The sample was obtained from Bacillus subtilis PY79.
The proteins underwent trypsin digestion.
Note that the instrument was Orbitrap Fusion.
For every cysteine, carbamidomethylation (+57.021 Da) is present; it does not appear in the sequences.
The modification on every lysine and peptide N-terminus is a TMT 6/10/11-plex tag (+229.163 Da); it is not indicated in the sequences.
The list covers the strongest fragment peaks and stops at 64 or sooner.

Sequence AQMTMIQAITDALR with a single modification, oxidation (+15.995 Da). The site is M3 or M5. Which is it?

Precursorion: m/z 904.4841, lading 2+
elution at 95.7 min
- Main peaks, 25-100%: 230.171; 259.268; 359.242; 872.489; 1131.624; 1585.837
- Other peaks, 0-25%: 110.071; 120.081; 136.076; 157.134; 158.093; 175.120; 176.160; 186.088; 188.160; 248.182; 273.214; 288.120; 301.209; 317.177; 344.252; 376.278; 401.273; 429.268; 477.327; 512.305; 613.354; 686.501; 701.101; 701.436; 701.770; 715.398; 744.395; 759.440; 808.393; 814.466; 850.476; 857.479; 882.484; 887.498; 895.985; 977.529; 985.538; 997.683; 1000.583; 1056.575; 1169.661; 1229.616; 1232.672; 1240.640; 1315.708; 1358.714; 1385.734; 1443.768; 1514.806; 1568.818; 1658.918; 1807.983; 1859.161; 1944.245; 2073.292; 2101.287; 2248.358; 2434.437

M3, not M5, is consistent with y10 at 1131.624 and y11 at 1232.672. M3 is the modified position, so the peptide reads AQM(ox)TMIQAITDALR.

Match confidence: high, 99%
Fragment ions: 158.093 = y1-NH3, 175.120 = y1, 230.171 = tag ion, 273.214 = a1, 288.120 = TDA internal, 301.209 = b1, 359.242 = y3, 401.273 = a2, 429.268 = b2, 512.305 = b3-CH4SO, 613.354 = b4-CH4SO, 744.395 = b5-CH4SO, 759.440 = y7, 808.393 = b5, 857.479 = b6-CH4SO, 872.489 = parent-CH4SO 2+, 887.498 = y8, 985.538 = b7-CH4SO, 1000.583 = y9, 1056.575 = b8-CH4SO, 1131.624 = y10, 1169.661 = b9-CH4SO, 1232.672 = y11, 1315.708 = y12-CH4SO, 1385.734 = b11-CH4SO, 1443.768 = y13-CH4SO